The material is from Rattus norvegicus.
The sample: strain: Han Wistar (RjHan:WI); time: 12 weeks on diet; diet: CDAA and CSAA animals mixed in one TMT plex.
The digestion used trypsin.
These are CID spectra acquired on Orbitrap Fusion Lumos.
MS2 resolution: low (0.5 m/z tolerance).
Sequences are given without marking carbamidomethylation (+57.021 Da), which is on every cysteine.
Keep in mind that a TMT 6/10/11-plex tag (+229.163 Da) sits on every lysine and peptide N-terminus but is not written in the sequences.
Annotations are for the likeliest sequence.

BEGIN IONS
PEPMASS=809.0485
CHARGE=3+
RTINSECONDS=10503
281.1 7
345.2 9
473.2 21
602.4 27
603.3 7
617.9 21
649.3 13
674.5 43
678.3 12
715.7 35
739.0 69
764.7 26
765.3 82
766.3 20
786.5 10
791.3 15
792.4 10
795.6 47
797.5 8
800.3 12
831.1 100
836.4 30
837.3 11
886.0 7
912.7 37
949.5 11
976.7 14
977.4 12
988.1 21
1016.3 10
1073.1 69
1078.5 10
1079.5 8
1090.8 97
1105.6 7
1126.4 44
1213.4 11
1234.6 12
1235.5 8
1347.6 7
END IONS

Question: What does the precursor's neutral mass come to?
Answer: From (m/z − 1.00728) × 3 we get 2424.124 Da.

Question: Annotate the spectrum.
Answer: {"y3+": 345.2, "y4+": 473.2, "y5+": 602.4, "y5+ isotope": 603.3, "b9++": 617.9, "b4+": 649.3, "b10++": 674.5, "b11++": 739.0, "y6+": 765.3, "y6+ isotope": 766.3, "b12-H2O++": 786.5, "b12++": 795.6, "b13++": 831.1, "y7+": 836.4, "y7+ isotope": 837.3, "b14++": 912.7, "y8+": 949.5, "b15++": 976.7, "y9+": 1078.5, "y9+ isotope": 1079.5, "b17++": 1090.8, "b8+": 1105.6, "b18++": 1126.4, "b9+": 1234.6, "b9+ isotope": 1235.5, "b10+": 1347.6}

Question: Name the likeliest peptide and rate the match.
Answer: ASTCPDDEEIELAYEQVAR (near certain, 99%)

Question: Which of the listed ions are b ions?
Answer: b4, b8, b9, b10, b11, b12, b13, b14, b15, b17 and b18.

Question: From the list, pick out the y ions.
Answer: y3, y4, y5, y6, y7, y8 and y9.

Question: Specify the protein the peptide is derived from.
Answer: Chloride intracellular channel protein 1 (Clic1, Q6MG61), residues 220 to 238.